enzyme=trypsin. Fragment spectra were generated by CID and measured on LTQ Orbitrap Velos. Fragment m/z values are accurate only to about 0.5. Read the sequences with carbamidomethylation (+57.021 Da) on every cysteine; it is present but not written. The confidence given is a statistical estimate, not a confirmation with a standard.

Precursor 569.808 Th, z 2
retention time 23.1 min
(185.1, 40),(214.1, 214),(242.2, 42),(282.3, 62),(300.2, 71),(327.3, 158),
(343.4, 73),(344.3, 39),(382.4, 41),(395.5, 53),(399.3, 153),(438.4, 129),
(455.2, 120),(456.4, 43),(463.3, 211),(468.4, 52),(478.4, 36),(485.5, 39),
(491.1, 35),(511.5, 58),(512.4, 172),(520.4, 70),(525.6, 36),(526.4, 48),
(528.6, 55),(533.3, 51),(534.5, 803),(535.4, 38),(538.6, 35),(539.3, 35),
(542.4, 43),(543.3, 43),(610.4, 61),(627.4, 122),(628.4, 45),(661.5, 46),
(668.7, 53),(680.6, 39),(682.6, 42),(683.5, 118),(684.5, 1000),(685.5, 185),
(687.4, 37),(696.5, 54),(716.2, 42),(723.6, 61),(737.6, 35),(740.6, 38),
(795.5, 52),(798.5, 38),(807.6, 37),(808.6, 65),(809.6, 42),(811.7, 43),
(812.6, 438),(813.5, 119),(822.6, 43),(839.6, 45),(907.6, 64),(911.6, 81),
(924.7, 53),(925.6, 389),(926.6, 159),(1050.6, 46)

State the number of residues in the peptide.
Residues: 10.

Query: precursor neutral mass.
1137.601 Da, the result of (m/z minus 1.00728) times 2.

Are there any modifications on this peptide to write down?
Yes: a heavy SILAC label on R10.

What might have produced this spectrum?
- VNLQGDIVDR[+10.0083] (high, 99%)

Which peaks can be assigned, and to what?
185.1 -> y1+ | 214.1 -> b2+ | 282.3 -> y2-H2O+ | 300.2 -> y2+ | 327.3 -> b3+ | 399.3 -> y3+ | 438.4 -> b4-NH3+ | 455.2 -> b4+ | 456.4 -> b4+ isotope | 463.3 -> y8++ | 512.4 -> y4+ or b5+ | 520.4 -> y9++ | 627.4 -> y5+ or b6+ | 684.5 -> y6+ | 685.5 -> y6+ isotope | 723.6 -> b7-NH3+ | 740.6 -> b7+ | 795.5 -> y7-NH3+ | 812.6 -> y7+ | 813.5 -> y7+ isotope | 822.6 -> b8-NH3+ | 839.6 -> b8+ | 907.6 -> y8-H2O+ | 925.6 -> y8+ | 926.6 -> y8+ isotope